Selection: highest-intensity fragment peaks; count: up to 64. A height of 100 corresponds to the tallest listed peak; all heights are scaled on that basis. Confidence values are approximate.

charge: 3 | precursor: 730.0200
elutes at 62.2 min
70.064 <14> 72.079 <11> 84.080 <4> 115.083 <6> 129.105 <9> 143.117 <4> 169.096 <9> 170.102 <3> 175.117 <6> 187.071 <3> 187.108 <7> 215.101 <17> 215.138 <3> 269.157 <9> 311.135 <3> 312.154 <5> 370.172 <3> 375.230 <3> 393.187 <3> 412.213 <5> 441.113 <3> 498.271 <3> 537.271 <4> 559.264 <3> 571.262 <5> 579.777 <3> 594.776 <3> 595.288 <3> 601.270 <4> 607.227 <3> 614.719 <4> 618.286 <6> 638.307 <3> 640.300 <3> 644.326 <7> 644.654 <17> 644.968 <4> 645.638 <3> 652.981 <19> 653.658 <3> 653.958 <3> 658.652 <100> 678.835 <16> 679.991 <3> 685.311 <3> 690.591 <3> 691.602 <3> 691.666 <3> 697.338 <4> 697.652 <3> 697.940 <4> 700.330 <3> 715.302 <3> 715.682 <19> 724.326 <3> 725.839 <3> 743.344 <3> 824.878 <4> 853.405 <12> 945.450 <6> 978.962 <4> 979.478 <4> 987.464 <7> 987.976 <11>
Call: VDPK(carb)GYEPADKEYFMTVR
Probability: 90%
PTMs: carbamylation on K4; Formula: C98H146N24O31S; Calculated monoisotopic mass: 2187.0307 Da; Intensity explained: 31%; Bonds covered: 11 of 17; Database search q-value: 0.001; Protein match: Membrane protein (aniA, I3R6M2); Protein positions: 205-222; Species: Haloferax mediterranei; Precursor neutral mass: 2187.038 Da
Matched peaks:
175.12  y1
375.23  y3
945.45  y7
537.27  y8++
594.78  y9++
678.84  y11++
743.34  y12++
824.88  y13++
853.41  y14++
987.46  y16++
215.10  b2
312.15  b3
978.96  y16-NH3++
685.31  b6-H2O
187.11  a2
724.33  p-NH3+++
412.21  PADK internal
618.29  PK(carb)GYE internal
70.06  Imm-P
72.08  Imm-V
84.08  Imm-K-NH3

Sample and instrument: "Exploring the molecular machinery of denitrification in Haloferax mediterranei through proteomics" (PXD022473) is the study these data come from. Organism(s): Haloferax mediterranei ATCC 33500. Experimental condition: strain: R-4 (ATCC 33500); material: membrane fraction (detergent micelles); genotype: wild type; treatment: anaerobic with 50 mM nitrate (denitrifying); time: 6 days anaerobic incubation; medium: 20% salt water with 0.5% yeast extract; extract: Triton X-100 solubilised membrane proteins; method: reversed-phase peptide LC, positive ESI QTOF, Auto MS/MS. The peptides result from digestion with trypsin. The experiment used CID for fragmentation.